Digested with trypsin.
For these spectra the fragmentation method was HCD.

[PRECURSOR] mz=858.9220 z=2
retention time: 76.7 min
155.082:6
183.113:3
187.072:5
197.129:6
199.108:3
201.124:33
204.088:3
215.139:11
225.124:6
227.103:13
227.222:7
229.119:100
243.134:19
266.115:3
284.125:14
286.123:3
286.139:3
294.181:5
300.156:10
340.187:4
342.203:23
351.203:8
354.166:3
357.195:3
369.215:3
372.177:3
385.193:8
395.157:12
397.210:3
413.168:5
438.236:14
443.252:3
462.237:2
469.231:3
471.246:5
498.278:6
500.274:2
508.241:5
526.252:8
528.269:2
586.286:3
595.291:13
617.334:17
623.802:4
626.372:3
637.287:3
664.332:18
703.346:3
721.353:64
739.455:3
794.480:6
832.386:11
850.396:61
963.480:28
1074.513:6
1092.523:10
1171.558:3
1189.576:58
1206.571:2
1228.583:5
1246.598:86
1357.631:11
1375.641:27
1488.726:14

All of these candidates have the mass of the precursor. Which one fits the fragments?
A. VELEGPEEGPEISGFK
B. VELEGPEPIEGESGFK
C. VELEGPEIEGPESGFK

C
b and y ions with a match: 15 for A, 15 for B and 18 for C.

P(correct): 0.99
Ion assignments: [(155.082, "int(GP)"), (187.072, "int(EG)"), (199.108, "int(PE-CO)"), (201.124, "a2+"), (215.139, "int(EL-CO)"), (225.124, "int(EL-H2O)"), (227.103, "int(PE)"), (229.119, "b2+"), (243.134, "int(EL)"), (266.115, "int(EGP-H2O)"), (284.125, "int(EGP)"), (294.181, "y2+"), (300.156, "int(LEG)"), (340.187, "int(PEI)"), (342.203, "b3+"), (351.203, "y3+"), (354.166, "int(ELE-H2O)"), (372.177, "int(ELE)"), (397.210, "int(LEGP)"), (413.168, "int(EGPE)"), (438.236, "y4+"), (443.252, "a4+"), (469.231, "int(PEIE)"), (471.246, "b4+"), (500.274, "a5+"), (526.252, "int(PEIEG)"), (528.269, "b5+"), (586.286, "y11-H2O++"), (595.291, "y11++"), (623.802, "y12++"), (664.332, "y6+"), (703.346, "y7-H2O+"), (721.353, "y7+"), (832.386, "y8-H2O+"), (850.396, "y8+"), (963.480, "y9+"), (1074.513, "y10-H2O+"), (1092.523, "y10+"), (1171.558, "y11-H2O+"), (1189.576, "y11+"), (1228.583, "y12-H2O+"), (1246.598, "y12+"), (1357.631, "y13-H2O+"), (1375.641, "y13+"), (1488.726, "y14+")]